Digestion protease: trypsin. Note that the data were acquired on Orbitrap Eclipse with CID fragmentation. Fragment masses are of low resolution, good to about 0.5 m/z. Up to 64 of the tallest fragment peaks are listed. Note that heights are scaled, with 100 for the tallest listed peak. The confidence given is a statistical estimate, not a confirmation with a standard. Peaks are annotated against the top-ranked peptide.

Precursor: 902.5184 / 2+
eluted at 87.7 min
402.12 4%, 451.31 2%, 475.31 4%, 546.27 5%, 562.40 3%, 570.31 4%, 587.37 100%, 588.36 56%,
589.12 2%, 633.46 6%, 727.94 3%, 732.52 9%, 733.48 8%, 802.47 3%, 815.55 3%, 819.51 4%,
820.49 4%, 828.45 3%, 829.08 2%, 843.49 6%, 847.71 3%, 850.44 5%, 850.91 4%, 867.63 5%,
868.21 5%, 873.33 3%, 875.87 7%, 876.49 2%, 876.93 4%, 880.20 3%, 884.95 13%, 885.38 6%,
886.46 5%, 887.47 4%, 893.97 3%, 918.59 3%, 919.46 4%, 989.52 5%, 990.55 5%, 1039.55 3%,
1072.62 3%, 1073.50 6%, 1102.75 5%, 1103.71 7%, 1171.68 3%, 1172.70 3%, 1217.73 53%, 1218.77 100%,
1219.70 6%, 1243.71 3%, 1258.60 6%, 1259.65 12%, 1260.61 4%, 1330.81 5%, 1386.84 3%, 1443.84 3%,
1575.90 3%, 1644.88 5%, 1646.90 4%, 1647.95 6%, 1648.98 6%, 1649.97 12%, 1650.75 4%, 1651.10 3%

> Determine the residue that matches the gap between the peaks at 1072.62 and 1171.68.
The two peaks differ by 99.06; this matches valine (V), residue mass 99.07.

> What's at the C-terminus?
Arginine [R].

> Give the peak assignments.
587.37 -> y5, 815.55 -> y7 +ID, 1072.62 -> y10 +SVA, 1171.68 -> y11 +V, 475.31 -> b2 +[+304.2071]-GL, 562.40 -> b3 +S, 633.46 -> b4 +A, 732.52 -> b5 +V, 819.51 -> b6 +S, 918.59 -> b7 +V, 989.52 -> b8 +A, 1102.75 -> b9 +I, 1217.73 -> b10 +D, 570.31 -> y5-NH3

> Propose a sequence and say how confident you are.
[+304.2071]-GLSAVSVAIDPAPFR
Reliability: near certain, 99%

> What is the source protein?
AB hydrolase-1 domain-containing protein (KY5_7690c, A0A291QMC4), residues 111 to 125.

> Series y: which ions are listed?
y5, y7, y10 and y11.